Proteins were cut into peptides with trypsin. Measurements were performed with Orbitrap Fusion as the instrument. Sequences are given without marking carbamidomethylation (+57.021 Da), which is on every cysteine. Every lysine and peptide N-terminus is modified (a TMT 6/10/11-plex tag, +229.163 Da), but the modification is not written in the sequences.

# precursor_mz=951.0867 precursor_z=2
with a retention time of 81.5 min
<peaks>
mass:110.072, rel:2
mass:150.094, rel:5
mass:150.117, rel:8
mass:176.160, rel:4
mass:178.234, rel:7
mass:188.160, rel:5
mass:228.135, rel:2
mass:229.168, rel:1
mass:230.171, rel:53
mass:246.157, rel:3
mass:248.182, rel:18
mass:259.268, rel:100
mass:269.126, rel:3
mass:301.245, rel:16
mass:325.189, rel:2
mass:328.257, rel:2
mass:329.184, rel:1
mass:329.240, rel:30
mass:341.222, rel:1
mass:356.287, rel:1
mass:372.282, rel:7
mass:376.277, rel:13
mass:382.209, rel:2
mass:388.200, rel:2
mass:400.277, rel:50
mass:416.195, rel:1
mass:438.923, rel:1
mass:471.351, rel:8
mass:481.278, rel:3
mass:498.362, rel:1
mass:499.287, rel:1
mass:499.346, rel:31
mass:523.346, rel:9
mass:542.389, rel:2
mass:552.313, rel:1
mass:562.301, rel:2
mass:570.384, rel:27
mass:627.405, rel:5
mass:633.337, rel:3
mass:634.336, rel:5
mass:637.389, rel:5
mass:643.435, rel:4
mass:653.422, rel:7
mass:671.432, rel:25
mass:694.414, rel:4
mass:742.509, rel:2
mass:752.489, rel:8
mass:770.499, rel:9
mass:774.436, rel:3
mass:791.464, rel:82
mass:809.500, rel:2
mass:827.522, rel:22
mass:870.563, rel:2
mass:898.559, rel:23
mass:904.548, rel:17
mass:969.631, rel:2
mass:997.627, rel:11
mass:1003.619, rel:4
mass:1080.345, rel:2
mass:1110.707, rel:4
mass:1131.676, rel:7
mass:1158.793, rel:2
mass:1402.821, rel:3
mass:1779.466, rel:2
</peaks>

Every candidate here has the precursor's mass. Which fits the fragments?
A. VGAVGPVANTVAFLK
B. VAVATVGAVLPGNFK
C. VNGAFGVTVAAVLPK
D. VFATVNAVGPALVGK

Which one? B, VAVATVGAVLPGNFK. Tally of matched b and y ions: 3 for A, 19 for B, 2 for C and 4 for D.

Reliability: 0.99
Identified fragments:
228.14 → internal-VGA
230.17 → tag ion
269.13 → internal-PGN
301.25 → a1
329.18 → internal-ATVG
329.24 → b1
341.22 → internal-GAVL
372.28 → a2
376.28 → y1
382.21 → internal-LPGN
400.28 → b2
416.20 → internal-PGNF
471.35 → a3
499.35 → b3
523.35 → y2
542.39 → a4
570.38 → b4
637.39 → y3
643.44 → a5
653.42 → b5-H2O
671.43 → b5
694.41 → y4
742.51 → a6
752.49 → b6-H2O
770.50 → b6
774.44 → y5-NH3
791.46 → y5
827.52 → b7
870.56 → a8
898.56 → b8
904.55 → y6
969.63 → a9
997.63 → b9
1003.62 → y7
1110.71 → b10
1131.68 → y9
1402.82 → y12